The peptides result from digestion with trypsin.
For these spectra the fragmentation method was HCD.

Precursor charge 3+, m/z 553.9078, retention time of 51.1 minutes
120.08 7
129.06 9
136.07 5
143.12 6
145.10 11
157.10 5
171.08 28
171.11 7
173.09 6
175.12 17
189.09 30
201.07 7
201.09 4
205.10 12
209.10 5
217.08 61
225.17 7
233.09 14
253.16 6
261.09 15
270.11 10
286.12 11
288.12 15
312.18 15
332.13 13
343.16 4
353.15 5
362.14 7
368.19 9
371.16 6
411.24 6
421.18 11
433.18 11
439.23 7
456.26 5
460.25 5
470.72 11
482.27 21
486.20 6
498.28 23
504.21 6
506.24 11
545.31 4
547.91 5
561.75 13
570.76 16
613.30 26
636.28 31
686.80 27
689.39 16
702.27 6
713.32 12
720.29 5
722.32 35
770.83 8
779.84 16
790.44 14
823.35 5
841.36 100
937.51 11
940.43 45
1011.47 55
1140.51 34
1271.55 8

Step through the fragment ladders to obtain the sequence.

Precursor record: m/z 553.9078 | charge 3+ | neutral mass 1658.702 Da.

y ladder, read from the C-terminal end, beginning with water plus a proton (19.018):
y1 175.12: +156.10 = R
y2 312.18: +137.06 = H
y3 411.24: +99.06 = V
y4 498.28: +87.04 = S
y5 613.30: +115.02 = D
y6 841.36: +228.06 = C(+125.05)
y7 940.43: +99.07 = V
y8 1011.47: +71.04 = A
y9 1140.51: +129.04 = E
y10 1271.55: +131.04 = M
Gap from the last y ion to MH+: 388.16 = a gap that this step does not resolve

b ions in order from the N-terminus, measured from a proton (1.007):
b2 217.08: +216.07 = possibly D + T, or E + S (order not shown)
b3 288.12: +71.04 = A
b 720.29: +432.17 = a gap that this step does not resolve

b 288.12 plus y 1271.55 differs from the neutral mass plus two protons by 101.05 = T

Sequence with mass gaps: [216.07 Da]ATMEAVC(+125.05)DSVHR.

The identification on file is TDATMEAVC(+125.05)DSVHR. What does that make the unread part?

Gap 216.07 -> TD (216.075)
Its calculated mass is 1658.703 Da, and the precursor gives 1658.702.

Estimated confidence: very high, 99%
Peak labels:
175.12: y1
312.18: y2
411.24: y3
498.28: y4
613.30: y5
841.36: y6
421.18: y6++
940.43: y7
470.72: y7++
1011.47: y8
506.24: y8++
1140.51: y9
570.76: y9++
1271.55: y10
636.28: y10++
686.80: y11++
722.32: y12++
779.84: y13++
217.08: b2
288.12: b3
720.29: b7
823.35: y6-H2O
561.75: y9-H2O++
713.32: y12-H2O++
770.83: y13-H2O++
270.11: b3-H2O
371.16: b4-H2O
702.27: b7-H2O
189.09: a2
143.12: int(AV-CO)
145.10: int(AT-CO)
171.11: int(AV)
173.09: int(AT)
201.09: int(EA)
205.10: int(TM-CO)
233.09: int(TM)
261.09: int(ME)
332.13: int(MEA)
362.14: int(TME)
433.18: int(ATME)